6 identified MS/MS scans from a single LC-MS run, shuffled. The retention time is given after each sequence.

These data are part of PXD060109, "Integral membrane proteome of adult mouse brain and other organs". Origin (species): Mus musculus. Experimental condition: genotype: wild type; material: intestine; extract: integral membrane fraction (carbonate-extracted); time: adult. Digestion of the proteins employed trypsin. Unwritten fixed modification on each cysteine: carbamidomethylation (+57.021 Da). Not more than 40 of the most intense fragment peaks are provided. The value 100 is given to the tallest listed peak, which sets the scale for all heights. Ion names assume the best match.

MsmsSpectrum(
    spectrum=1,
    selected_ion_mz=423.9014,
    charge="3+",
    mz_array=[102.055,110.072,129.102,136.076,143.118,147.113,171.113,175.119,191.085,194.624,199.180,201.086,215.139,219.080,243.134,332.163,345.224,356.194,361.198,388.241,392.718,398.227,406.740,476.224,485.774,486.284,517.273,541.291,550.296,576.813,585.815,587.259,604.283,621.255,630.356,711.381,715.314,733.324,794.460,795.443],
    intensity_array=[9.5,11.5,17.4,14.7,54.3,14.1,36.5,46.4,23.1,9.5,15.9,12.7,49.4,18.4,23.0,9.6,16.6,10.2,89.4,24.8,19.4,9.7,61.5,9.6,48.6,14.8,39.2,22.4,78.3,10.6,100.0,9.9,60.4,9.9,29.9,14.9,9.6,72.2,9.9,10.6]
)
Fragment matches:
  175.119 y1+
  388.241 y3+
  194.624 y3++
  406.740 y7++
  485.774 y9++
  550.296 y10++
  585.815 y11++
  171.113 b2+
  243.134 y4-H2O++
  794.460 y7-H2O+
  795.443 y7-NH3+
  398.227 y7-NH3++
  541.291 y10-H2O++
  576.813 y11-H2O++
  143.118 a2+
  201.086 internal AE
  102.055 imm. E
Best match: VAEGTPLVDGRR
P(correct): 99%
Eluted at 44.9 min

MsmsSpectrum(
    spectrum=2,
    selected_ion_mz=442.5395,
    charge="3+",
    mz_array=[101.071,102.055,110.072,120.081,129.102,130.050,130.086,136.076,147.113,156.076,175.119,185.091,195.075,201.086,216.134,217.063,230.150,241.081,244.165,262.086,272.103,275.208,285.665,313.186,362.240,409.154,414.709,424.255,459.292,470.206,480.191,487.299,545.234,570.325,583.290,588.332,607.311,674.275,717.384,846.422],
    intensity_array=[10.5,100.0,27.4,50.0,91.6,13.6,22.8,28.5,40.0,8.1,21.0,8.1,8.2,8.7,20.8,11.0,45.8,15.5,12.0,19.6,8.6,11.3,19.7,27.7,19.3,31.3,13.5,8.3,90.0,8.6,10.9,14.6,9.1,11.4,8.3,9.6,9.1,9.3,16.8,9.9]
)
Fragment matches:
  147.113 y1+
  275.208 y2+
  362.240 y3+
  459.292 y4+
  230.150 y4++
  588.332 y5+
  717.384 y6+
  846.422 y7+
  262.086 b2+
  409.154 b3+
  480.191 b4+
  129.102 y1-H2O+
  130.086 y1-NH3+
  570.325 y5-H2O+
  285.665 y5-H2O++
  414.709 y7-H2O++
  545.234 b5-CH4SO+
  674.275 b6-CH4SO+
  185.091 internal PS
  201.086 internal AE
  216.134 internal SK
  313.186 internal PSK
  102.055 imm. E
  120.081 imm. F
Best match: M[+15.9949]NFAEEEPSKK
P(correct): 99%
Eluted at 34.5 min

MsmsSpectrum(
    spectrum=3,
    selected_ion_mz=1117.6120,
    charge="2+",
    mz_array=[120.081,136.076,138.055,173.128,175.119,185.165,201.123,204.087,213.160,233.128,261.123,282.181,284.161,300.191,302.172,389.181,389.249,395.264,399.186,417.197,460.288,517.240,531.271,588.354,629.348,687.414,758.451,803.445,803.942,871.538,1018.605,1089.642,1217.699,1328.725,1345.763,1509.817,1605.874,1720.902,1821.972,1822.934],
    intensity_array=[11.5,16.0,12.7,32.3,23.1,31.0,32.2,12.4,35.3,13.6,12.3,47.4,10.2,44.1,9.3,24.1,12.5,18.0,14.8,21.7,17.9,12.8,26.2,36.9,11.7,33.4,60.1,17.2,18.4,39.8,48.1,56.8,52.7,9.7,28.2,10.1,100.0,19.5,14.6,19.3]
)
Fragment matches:
  175.119 y1+
  389.249 y3+
  460.288 y4+
  687.414 y6+
  758.451 y7+
  871.538 y8+
  1018.605 y9+
  1089.642 y10+
  1217.699 y11+
  1345.763 y12+
  1605.874 y14+
  803.445 y14++
  1720.902 y15+
  213.160 b2+
  300.191 b3+
  629.348 b6+
  1328.725 y12-NH3+
  282.181 b3-H2O+
  395.264 b4-H2O+
  185.165 a2+
  173.128 internal SI-CO
  201.123 internal SI
  233.128 internal PY-CO
  261.123 internal PY
  284.161 internal SIT-H2O
  302.172 internal SIT
  389.181 internal PYQ
  417.197 internal SITD
  517.240 internal PYQQ
  120.081 imm. F
  136.076 imm. Y
  803.942 y14++ isotope
Best match: LVSITDPYQQAFLAVQATLR
P(correct): 99%
Eluted at 138.9 min

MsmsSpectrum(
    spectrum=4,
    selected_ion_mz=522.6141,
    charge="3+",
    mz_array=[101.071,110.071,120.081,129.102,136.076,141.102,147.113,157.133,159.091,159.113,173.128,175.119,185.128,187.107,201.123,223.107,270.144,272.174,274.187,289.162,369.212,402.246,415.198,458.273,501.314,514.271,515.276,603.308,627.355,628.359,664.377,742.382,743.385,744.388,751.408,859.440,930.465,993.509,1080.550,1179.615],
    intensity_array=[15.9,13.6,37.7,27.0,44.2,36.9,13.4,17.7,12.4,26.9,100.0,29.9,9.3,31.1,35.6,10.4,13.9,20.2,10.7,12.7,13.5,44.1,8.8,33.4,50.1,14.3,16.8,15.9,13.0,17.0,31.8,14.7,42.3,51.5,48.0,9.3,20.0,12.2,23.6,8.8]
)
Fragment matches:
  175.119 y1+
  289.162 y2+
  402.246 y3+
  501.314 y4+
  664.377 y5+
  751.408 y6+
  993.509 y9+
  1080.550 y10+
  1179.615 y11+
  201.123 b2+
  270.144 b3-H2O+
  369.212 b4-H2O+
  173.128 a2+
  159.113 internal VS-CO
  187.107 internal VS
  101.071 imm. Q
  136.076 imm. Y
Best match: TVSVVSGGQSYVLNR
P(correct): 99%
Probably co-isolated: LWDIGGQPR, charge 2, m/z 521.28; its peaks: y2+ 272.174, b3+ 415.198, y5+ 514.271, y6+ 627.355, y7+ 742.382
Eluted at 78.0 min

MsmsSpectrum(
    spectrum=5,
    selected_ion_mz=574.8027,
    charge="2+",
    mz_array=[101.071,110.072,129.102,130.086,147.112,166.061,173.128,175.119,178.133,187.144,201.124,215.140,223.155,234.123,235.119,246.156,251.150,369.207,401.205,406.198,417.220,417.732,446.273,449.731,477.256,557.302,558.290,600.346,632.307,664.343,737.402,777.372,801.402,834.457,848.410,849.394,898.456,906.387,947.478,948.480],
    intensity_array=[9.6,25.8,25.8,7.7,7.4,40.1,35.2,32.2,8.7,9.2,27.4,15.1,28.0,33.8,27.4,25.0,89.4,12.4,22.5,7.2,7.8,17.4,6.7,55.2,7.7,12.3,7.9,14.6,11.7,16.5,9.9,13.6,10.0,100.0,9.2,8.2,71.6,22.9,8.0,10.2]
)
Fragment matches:
  175.119 y1+
  446.273 y4+
  664.343 y6+
  801.402 y7+
  401.205 y7++
  898.456 y8+
  449.731 y8++
  251.150 b2+
  600.346 y6-CH4SO+
  737.402 y7-CH4SO+
  369.207 y7-CH4SO++
  834.457 y8-CH4SO+
  417.732 y8-CH4SO++
  223.155 a2+
  110.072 imm. H
Best match: LHPHAM[+15.9949]ASIR
P(correct): 99%
Eluted at 25.0 min

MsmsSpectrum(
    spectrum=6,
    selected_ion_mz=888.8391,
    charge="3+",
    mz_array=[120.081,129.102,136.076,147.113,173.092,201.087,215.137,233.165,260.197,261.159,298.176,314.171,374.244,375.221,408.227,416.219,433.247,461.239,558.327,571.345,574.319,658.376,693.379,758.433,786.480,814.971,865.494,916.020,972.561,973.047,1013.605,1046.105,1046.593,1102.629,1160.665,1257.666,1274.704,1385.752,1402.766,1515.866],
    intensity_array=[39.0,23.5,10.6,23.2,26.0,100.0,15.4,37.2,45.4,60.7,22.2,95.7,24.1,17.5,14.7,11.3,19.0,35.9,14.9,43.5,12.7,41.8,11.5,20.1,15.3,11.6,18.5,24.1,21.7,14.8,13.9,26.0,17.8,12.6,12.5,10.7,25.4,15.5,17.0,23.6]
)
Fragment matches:
  147.113 y1+
  260.197 y2+
  375.221 y3+
  571.345 y5+
  658.376 y6+
  1013.605 y9+
  1160.665 y10+
  1274.704 y11+
  1402.766 y12+
  1515.866 y13+
  758.433 y13++
  814.971 y14++
  865.494 y15++
  916.020 y16++
  972.561 y17++
  1046.105 y18++
  1102.629 y19++
  201.087 b2+
  314.171 b3+
  461.239 b4+
  574.319 b5+
  129.102 y1-H2O+
  1385.752 y12-NH3+
  693.379 y12-NH3++
  173.092 a2+
  433.247 a4+
  215.137 internal LT
  233.165 internal LF-CO
  261.159 internal LF
  374.244 internal LFL
  408.227 internal FLF
  120.081 imm. F
Best match: AELFLFLTTILQNFNLKSPVDLK
P(correct): 99%
Eluted at 151.2 min